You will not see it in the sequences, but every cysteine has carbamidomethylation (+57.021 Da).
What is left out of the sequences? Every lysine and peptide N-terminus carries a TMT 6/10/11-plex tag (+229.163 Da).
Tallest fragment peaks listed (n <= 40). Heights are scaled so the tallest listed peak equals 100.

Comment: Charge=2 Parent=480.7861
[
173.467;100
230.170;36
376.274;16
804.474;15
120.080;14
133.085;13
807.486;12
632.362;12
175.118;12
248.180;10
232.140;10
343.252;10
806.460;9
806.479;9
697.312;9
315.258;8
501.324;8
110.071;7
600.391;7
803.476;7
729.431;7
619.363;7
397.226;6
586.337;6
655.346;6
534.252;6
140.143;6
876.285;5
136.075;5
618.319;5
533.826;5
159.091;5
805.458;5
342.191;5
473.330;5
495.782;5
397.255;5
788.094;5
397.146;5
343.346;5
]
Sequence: IVASEGR
Confidence in the match: 80%
Close rivals: IAVESGR, probability 5%
The evidence is split between these peptides.
Peak identities (first sequence):
tag ion	230.170
y1	175.118
y2	232.140
b1	343.252
a1	315.258
b4	600.391
b5	729.431
y6	618.319

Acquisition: Sample organism: Thermochaetoides thermophila. Conditions of this sample: strain: CGMCC 3.17990; material: mycelium; medium: CCM medium; time: 3 days growth; temperature: 30, 50 and 55 °C mixed in one TMT set; fraction: 18. Enzyme: trypsin. Spectra were acquired by HCD fragmentation; the instrument was Q Exactive Plus.